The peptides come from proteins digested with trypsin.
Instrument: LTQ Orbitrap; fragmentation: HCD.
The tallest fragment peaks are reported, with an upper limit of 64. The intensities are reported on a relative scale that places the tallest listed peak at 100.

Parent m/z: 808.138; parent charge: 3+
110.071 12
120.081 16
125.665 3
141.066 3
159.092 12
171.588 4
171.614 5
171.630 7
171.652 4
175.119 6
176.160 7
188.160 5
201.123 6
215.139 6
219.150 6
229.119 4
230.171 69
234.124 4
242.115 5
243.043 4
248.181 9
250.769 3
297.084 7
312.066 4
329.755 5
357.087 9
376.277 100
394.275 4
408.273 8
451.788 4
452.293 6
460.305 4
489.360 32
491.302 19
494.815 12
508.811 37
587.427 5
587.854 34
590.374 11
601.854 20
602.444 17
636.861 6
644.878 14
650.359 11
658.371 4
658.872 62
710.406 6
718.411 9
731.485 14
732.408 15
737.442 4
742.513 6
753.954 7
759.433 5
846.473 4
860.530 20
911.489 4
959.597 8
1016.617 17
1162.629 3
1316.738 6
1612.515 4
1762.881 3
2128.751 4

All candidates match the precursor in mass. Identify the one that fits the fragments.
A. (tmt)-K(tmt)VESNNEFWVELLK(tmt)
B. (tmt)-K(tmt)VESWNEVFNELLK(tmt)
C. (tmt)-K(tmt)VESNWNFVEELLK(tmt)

Pick C, (tmt)-K(tmt)VESNWNFVEELLK(tmt).

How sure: 99%
Labelled peaks:
| m/z | ion |
|---|---|
| 376.277 | y1 |
| 489.360 | y2 |
| 602.444 | y3 |
| 731.485 | y4 |
| 860.530 | y5 |
| 959.597 | y6 |
| 587.427 | b1 |
| 408.273 | b3^2 |
| 451.788 | b4^2 |
| 1016.617 | b5 |
| 508.811 | b5^2 |
| 601.854 | b6^2 |
| 1316.738 | b7 |
| 658.872 | b7^2 |
| 732.408 | b8^2 |
| 650.359 | b7-NH3^2 |
| 201.123 | VE-CO internal |
| 229.119 | VE internal |
| 120.081 | Imm-F |
| 159.092 | Imm-W |
| 230.171 | tag ion |